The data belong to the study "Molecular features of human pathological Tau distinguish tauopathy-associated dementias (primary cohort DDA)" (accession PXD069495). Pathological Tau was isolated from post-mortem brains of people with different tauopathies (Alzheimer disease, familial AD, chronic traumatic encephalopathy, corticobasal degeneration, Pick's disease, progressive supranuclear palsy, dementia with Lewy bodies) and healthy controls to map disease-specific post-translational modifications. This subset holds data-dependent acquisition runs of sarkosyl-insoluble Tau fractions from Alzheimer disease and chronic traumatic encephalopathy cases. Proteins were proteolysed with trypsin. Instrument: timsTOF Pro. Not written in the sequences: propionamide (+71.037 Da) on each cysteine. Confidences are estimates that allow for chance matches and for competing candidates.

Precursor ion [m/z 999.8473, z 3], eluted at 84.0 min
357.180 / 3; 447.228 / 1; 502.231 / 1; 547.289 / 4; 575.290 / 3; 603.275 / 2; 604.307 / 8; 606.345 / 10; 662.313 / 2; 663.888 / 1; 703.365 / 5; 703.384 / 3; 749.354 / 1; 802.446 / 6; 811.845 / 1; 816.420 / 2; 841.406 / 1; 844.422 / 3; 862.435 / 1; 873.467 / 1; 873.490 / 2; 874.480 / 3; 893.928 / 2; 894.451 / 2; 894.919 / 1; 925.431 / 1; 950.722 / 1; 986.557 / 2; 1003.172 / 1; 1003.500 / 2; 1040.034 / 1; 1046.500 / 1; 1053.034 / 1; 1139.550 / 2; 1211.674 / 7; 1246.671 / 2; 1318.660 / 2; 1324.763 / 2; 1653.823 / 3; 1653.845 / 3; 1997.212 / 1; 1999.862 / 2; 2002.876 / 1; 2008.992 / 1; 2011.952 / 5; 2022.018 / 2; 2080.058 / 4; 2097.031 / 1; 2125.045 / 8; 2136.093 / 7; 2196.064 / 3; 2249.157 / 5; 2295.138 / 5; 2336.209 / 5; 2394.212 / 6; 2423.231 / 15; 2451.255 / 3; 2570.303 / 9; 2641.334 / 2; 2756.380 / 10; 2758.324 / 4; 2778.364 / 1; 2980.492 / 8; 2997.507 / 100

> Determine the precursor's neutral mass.
(m/z − 1.00728) × 3 = 2996.520 Da.

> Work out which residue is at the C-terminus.
K (lysine).

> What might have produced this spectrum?
LQDAFSSIGQSCHLDLPQIAVVGGQSAGK
ID confidence: 0.99

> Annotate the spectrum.
357.18 [b3], 547.29 [y6], 575.29 [b5], 604.31 [y7], 606.35 [y13²⁺], 662.31 [b6], 703.37 [y8], 749.35 [b7], 802.45 [y9], 844.42 [b8-H2O], 862.44 [b8], 873.49 [y10], 893.93 [b16²⁺], 986.56 [y11], 1040.03 [y20²⁺], 1139.55 [b21-NH3²⁺], 1211.67 [y13], 1318.66 [b25²⁺], 1324.76 [y14], 2011.95 [b18], 2125.05 [b19], 2136.09 [y21], 2196.06 [b20], 2249.16 [y22], 2295.14 [b21], 2336.21 [y23], 2394.21 [b22], 2423.23 [y24], 2451.26 [b23], 2570.30 [y25], 2641.33 [y26], 2756.38 [y27], 2997.51 [precursor]